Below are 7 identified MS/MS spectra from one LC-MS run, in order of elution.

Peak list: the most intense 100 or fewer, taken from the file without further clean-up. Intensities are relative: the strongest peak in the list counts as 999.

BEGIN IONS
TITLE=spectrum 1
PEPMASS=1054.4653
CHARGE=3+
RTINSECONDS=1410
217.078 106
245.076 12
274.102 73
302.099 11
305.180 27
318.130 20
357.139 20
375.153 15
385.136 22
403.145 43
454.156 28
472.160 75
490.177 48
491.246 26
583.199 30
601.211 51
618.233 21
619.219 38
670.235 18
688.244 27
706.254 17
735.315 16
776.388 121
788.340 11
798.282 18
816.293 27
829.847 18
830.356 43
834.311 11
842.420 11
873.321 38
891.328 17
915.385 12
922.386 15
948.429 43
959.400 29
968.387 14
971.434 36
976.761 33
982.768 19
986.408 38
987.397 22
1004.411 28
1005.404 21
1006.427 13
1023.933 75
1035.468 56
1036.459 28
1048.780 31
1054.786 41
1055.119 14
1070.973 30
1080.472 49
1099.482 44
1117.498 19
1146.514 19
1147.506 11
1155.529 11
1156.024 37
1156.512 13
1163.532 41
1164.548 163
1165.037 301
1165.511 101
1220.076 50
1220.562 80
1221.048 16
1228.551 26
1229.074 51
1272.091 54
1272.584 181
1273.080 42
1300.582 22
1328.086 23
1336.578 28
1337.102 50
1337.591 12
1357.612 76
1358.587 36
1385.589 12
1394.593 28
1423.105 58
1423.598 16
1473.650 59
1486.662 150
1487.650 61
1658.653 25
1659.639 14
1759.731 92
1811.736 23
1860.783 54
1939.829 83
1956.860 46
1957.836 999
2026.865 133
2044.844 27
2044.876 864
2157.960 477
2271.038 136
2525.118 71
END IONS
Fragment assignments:
m/z 305.180: y(3)
m/z 491.246: y(5)
m/z 776.388: y(7)
m/z 948.429: y(9)
m/z 1035.468: y(10)
m/z 1163.532: y(11)
m/z 1300.582: y(12)
m/z 1357.612: y(13)
m/z 1486.662: y(14)
m/z 829.847: y(16)++
m/z 1759.731: y(17)
m/z 1860.783: y(18)
m/z 1957.836: y(19)
m/z 2044.876: y(20)
m/z 2157.960: y(21)
m/z 2271.038: y(22)
m/z 1164.548: y(23)++
m/z 1228.551: y(24)++
m/z 1272.091: y(25)++
m/z 1336.578: y(26)++
m/z 217.078: b(2)
m/z 318.130: b(3)
m/z 375.153: b(4)
m/z 490.177: b(5)
m/z 619.219: b(6)
m/z 706.254: b(7)
m/z 834.311: b(8)
m/z 891.328: b(9)
m/z 1004.411: b(10)
m/z 1117.498: b(11)
m/z 1146.514: y(11)-NH3
m/z 735.315: y(14)-NH3++
m/z 922.386: y(18)-NH3++
m/z 1939.829: y(19)-H2O
m/z 2026.865: y(20)-H2O
m/z 1070.973: y(21)-NH3++
m/z 1155.529: y(23)-H2O++
m/z 1156.024: y(23)-NH3++
m/z 1220.076: y(24)-NH3++
m/z 2525.118: y(25)-H2O
m/z 1328.086: y(26)-NH3++
m/z 357.139: b(4)-H2O
m/z 472.160: b(5)-H2O
m/z 601.211: b(6)-H2O
m/z 688.244: b(7)-H2O
m/z 816.293: b(8)-H2O
m/z 873.321: b(9)-H2O
m/z 986.408: b(10)-H2O
m/z 987.397: b(10)-NH3
m/z 1099.482: b(11)-H2O
m/z 1385.589: b(14)-NH3
m/z 1048.780: precursor-NH3+++
m/z 245.076: internal DE
m/z 274.102: internal TGD
m/z 302.099: internal GDE
m/z 403.145: internal ETGD
What it could be: {"SETGDESQGLLSPTTGDEGHQSGDREGESAK": 0.99}
Chemical formula: C124H197N39O58
Precursor mass error: +2.4 ppm
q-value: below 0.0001
Species: Sordaria macrospora

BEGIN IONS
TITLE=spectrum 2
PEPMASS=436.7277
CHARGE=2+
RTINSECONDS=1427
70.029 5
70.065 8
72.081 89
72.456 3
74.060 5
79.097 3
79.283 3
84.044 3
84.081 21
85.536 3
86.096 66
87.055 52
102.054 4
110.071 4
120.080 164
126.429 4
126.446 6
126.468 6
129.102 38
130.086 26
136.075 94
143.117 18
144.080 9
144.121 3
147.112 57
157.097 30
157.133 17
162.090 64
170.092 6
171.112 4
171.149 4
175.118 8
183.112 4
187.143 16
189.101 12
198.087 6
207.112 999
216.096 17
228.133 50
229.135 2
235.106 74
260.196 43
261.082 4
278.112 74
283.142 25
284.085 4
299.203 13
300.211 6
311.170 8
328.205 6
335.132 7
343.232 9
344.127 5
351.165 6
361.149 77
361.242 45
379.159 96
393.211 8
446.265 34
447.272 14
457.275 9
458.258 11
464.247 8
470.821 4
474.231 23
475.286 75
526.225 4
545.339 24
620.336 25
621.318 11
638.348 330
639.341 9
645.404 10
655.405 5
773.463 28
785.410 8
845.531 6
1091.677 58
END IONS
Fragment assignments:
m/z 147.112: y(1)
m/z 260.196: y(2)
m/z 361.242: y(3)
m/z 475.286: y(4)
m/z 638.348: y(5)
m/z 785.410: y(6)
m/z 393.211: y(6)++
m/z 235.106: b(2)
m/z 129.102: y(1)-H2O
m/z 130.086: y(1)-NH3
m/z 343.232: y(3)-H2O
m/z 457.275: y(4)-H2O
m/z 458.258: y(4)-NH3
m/z 620.336: y(5)-H2O
m/z 621.318: y(5)-NH3
m/z 207.112: a(2)
m/z 198.087: internal NT-H2O
m/z 216.096: internal NT
m/z 278.112: internal YN
m/z 361.149: internal YNT-H2O
m/z 379.159: internal YNT
m/z 526.225: internal FYNT
m/z 74.060: imm. T
m/z 84.081: imm. K-NH3
m/z 86.096: imm. L/I
m/z 87.055: imm. N
m/z 120.080: imm. F
m/z 136.075: imm. Y
What it could be: {"SFYNTIK": 0.99}
Chemical formula: C41H61N9O12
Precursor mass error: -3.6 ppm
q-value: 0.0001
Species: Sordaria macrospora

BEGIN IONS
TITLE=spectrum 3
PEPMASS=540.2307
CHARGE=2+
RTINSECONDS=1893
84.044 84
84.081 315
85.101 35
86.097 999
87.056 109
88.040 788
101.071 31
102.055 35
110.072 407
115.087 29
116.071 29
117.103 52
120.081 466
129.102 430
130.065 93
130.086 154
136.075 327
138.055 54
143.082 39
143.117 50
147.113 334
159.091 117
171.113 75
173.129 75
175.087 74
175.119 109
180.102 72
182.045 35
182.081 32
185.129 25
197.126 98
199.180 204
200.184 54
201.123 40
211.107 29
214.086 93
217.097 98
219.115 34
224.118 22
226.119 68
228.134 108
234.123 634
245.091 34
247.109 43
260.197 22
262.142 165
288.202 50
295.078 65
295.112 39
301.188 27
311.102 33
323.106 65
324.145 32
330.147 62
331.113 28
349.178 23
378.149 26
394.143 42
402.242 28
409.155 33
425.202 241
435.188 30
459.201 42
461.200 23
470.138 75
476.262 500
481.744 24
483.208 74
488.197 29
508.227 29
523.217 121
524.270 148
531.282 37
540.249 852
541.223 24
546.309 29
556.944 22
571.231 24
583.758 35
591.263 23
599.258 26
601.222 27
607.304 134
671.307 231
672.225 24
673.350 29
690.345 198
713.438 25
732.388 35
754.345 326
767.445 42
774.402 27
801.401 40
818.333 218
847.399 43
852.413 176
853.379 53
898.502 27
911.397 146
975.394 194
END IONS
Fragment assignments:
m/z 147.113: y(1)
m/z 262.142: y(2)
m/z 425.202: y(3)
m/z 524.270: y(4)
m/z 671.307: y(5)
m/z 483.208: y(7)++
m/z 409.155: b(3)
m/z 818.333: b(6)
m/z 129.102: y(1)-H2O
m/z 130.086: y(1)-NH3
m/z 607.304: y(5)-CH4SO
m/z 754.345: y(6)-CH4SO
m/z 245.091: b(2)-NH3
m/z 591.263: b(5)-CH4SO
m/z 87.056: a(1)
m/z 234.123: a(2)
m/z 84.081: imm. K-NH3
m/z 88.040: imm. D
m/z 120.081: imm. F
m/z 136.075: imm. Y
What it could be: {"NFM[+15.9949]M[+15.9949]VYDK": 0.99}
Chemical formula: C47H70N10O15S2
Precursor mass error: +0.5 ppm
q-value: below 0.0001
Species: Sordaria macrospora

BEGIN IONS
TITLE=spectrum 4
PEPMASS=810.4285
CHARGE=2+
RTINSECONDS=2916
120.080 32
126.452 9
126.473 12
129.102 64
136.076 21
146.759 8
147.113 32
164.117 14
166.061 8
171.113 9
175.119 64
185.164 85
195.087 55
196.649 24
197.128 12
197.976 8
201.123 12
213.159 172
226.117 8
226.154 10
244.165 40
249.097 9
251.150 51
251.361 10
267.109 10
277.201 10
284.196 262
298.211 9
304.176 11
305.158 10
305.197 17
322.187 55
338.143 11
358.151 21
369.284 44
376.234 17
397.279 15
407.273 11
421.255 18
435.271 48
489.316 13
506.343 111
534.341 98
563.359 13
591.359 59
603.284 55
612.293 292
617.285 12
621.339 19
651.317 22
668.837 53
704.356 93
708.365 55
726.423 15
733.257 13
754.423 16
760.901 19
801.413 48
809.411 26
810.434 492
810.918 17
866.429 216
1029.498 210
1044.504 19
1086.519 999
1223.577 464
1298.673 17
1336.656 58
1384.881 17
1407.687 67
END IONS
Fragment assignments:
m/z 175.119: y(1)
m/z 322.187: y(2)
m/z 435.271: y(3)
m/z 621.339: y(5)
m/z 708.365: y(6)
m/z 866.429: y(8)
m/z 1029.498: y(9)
m/z 1086.519: y(10)
m/z 1223.577: y(11)
m/z 612.293: y(11)++
m/z 1336.656: y(12)
m/z 668.837: y(12)++
m/z 1407.687: y(13)
m/z 704.356: y(13)++
m/z 760.901: y(14)++
m/z 213.159: b(2)
m/z 284.196: b(3)
m/z 397.279: b(4)
m/z 534.341: b(5)
m/z 591.359: b(6)
m/z 754.423: b(7)
m/z 1298.673: b(13)
m/z 304.176: y(2)-H2O
m/z 305.158: y(2)-NH3
m/z 603.284: y(11)-H2O++
m/z 185.164: a(2)
m/z 369.284: a(4)
m/z 506.343: a(5)
m/z 810.434: precursor++
m/z 195.087: internal HG
m/z 251.150: internal LH
m/z 298.211: internal LAL
m/z 358.151: internal HGY
m/z 120.080: imm. F
m/z 136.076: imm. Y
What it could be: {"VLALHGYGTSGEIFR": 0.99}
Chemical formula: C74H114N20O21
Precursor mass error: -2.6 ppm
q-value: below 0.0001
Species: Sordaria macrospora

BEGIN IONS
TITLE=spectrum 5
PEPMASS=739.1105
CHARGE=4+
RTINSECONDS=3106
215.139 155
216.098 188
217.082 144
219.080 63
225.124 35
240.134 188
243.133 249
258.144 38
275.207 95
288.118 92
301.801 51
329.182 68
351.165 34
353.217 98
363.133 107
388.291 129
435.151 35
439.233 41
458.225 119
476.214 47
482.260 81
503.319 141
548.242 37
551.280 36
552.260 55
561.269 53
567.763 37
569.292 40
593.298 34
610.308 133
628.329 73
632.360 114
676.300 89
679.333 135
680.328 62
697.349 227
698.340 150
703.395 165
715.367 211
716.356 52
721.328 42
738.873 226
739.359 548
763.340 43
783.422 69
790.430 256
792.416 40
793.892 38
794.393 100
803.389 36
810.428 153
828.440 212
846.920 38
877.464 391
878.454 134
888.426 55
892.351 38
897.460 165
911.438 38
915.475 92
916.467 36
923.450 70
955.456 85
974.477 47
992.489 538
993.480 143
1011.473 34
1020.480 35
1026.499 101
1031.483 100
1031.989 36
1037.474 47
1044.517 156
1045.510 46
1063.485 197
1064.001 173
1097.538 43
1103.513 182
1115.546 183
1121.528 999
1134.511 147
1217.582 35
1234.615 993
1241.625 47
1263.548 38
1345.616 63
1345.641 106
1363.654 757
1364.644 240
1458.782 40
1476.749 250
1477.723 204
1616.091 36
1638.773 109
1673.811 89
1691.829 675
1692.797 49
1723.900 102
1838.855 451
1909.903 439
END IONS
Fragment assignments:
m/z 275.207: y(2)
m/z 388.291: y(3)
m/z 503.319: y(4)
m/z 632.360: y(5)
m/z 703.395: y(6)
m/z 790.430: y(7)
m/z 877.464: y(8)
m/z 439.233: y(8)++
m/z 992.489: y(9)
m/z 1121.528: y(10)
m/z 561.269: y(10)++
m/z 1234.615: y(11)
m/z 1363.654: y(12)
m/z 1476.749: y(13)
m/z 1691.829: y(15)
m/z 1838.855: y(16)
m/z 1909.903: y(17)
m/z 955.456: y(17)++
m/z 1063.485: y(19)++
m/z 258.144: b(2)
m/z 628.329: b(5)
m/z 715.367: b(6)
m/z 828.440: b(7)
m/z 915.475: b(8)
m/z 1044.517: b(9)
m/z 1115.546: b(10)
m/z 974.477: y(9)-H2O
m/z 1103.513: y(10)-H2O
m/z 552.260: y(10)-H2O++
m/z 1217.582: y(11)-NH3
m/z 1345.641: y(12)-H2O
m/z 793.892: y(14)-H2O++
m/z 794.393: y(14)-NH3++
m/z 1673.811: y(15)-H2O
m/z 923.450: y(17)-CH4SO++
m/z 1011.473: y(18)-NH3++
m/z 240.134: b(2)-H2O
m/z 353.217: b(3)-H2O
m/z 482.260: b(4)-H2O
m/z 697.349: b(6)-H2O
m/z 698.340: b(6)-NH3
m/z 810.428: b(7)-H2O
m/z 897.460: b(8)-H2O
m/z 1026.499: b(9)-H2O
m/z 1097.538: b(10)-H2O
m/z 215.139: internal IE-CO
m/z 216.098: internal QS
m/z 217.082: internal SE
m/z 219.080: internal AM[+15.9949]
m/z 225.124: internal IE-H2O
m/z 243.133: internal IE
m/z 288.118: internal SEA
m/z 329.182: internal QSL
m/z 363.133: internal M[+15.9949]SQ
m/z 435.151: internal SEAM[+15.9949]
m/z 458.225: internal IEQS
m/z 476.214: internal M[+15.9949]SQL
What it could be: {"EKIEQSLSEAM[+15.9949]SQLEIEDSSAEDLKK": 0.99}
Chemical formula: C122H205N31O51S
Precursor mass error: +0.3 ppm
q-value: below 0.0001
Species: Sordaria macrospora

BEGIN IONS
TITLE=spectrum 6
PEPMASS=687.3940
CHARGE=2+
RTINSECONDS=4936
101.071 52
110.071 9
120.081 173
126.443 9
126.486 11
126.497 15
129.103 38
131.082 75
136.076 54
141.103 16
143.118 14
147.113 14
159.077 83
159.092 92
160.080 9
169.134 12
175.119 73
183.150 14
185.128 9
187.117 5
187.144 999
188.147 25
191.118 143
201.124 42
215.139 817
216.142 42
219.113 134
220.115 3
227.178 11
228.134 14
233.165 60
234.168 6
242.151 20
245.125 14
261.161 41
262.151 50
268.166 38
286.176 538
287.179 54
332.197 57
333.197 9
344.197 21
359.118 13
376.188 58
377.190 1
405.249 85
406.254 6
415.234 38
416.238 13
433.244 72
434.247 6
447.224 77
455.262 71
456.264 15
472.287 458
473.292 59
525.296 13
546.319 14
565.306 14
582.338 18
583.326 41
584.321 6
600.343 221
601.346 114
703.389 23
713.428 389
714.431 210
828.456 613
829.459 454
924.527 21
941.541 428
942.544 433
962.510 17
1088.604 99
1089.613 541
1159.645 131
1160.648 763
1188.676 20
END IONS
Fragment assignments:
m/z 175.119: y(1)
m/z 262.151: y(2)
m/z 472.287: y(4)
m/z 600.343: y(5)
m/z 713.428: y(6)
m/z 828.456: y(7)
m/z 941.541: y(8)
m/z 1088.604: y(9)
m/z 1159.645: y(10)
m/z 215.139: b(2)
m/z 286.176: b(3)
m/z 433.244: b(4)
m/z 245.125: y(2)-NH3
m/z 455.262: y(4)-NH3
m/z 582.338: y(5)-H2O
m/z 583.326: y(5)-NH3
m/z 268.166: b(3)-H2O
m/z 415.234: b(4)-H2O
m/z 187.144: a(2)
m/z 405.249: a(4)
m/z 185.128: internal LA
m/z 191.118: internal AF-CO
m/z 201.124: internal LS
m/z 219.113: internal AF
m/z 233.165: internal FL-CO
m/z 242.151: internal IQ
m/z 261.161: internal FL
m/z 332.197: internal LAF
m/z 376.188: internal FLD
m/z 447.224: internal AFLD
m/z 101.071: imm. Q
m/z 120.081: imm. F
m/z 188.147: a(2) iso1
m/z 216.142: b(2) iso1
m/z 220.115: internal AF iso1
m/z 234.168: internal FL-CO iso1
m/z 287.179: b(3) iso1
m/z 333.197: internal LAF iso1
m/z 377.190: internal FLD iso1
m/z 406.254: a(4) iso1
m/z 416.238: b(4)-H2O iso1
m/z 434.247: b(4) iso1
m/z 456.264: y(4)-NH3 iso1
m/z 473.292: y(4) iso1
m/z 601.346: y(5) iso1
m/z 714.431: y(6) iso1
m/z 829.459: y(7) iso1
m/z 942.544: y(8) iso1
What it could be: {"TLAFLDIQPLSR": 0.99}
Chemical formula: C63H104N16O18
Precursor mass error: +1.5 ppm
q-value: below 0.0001
Species: Sordaria macrospora

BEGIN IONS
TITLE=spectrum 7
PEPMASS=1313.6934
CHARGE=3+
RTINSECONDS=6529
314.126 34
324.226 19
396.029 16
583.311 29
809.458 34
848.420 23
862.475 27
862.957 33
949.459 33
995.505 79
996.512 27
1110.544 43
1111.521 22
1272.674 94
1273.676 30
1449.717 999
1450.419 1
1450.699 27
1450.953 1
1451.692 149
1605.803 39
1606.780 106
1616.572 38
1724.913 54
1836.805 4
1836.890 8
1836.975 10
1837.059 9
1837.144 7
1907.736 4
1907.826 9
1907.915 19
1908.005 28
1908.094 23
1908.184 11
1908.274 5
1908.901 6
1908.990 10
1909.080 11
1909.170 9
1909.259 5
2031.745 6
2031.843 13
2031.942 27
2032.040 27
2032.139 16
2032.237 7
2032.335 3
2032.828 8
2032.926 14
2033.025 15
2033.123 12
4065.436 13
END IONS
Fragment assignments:
m/z 809.458: y(7)
m/z 995.505: y(9)
m/z 1110.544: y(10)
m/z 1449.717: y(13)
m/z 1605.803: y(15)
m/z 2032.040: y(19)
m/z 324.226: b(3)
m/z 1272.674: b(11)
m/z 862.475: b(16)++
m/z 1836.975: b(17)
m/z 1908.005: b(18)
m/z 996.512: y(9) iso1
m/z 1273.676: b(11) iso1
What it could be: {"LPLPIEEELHTPGSPIIAPTDIGVPLEDADTFTALTR": 0.90}
Chemical formula: C178H284N42O58
Precursor mass error: +0.5 ppm
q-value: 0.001
Species: Sordaria macrospora

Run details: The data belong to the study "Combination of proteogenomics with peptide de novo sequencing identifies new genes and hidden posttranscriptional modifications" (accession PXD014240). Organism: Sordaria macrospora. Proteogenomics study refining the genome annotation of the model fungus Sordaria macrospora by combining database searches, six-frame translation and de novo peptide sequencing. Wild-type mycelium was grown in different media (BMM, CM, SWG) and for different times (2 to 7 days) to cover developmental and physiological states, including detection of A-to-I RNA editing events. Sample conditions: strain: R19027 (wild type); genotype: wild type; genome: PRJNA391581; material: mycelium; time: 7 days; medium: BMM liquid medium; method: trypsin digestion, pH 8. Peptides were generated by digestion with trypsin.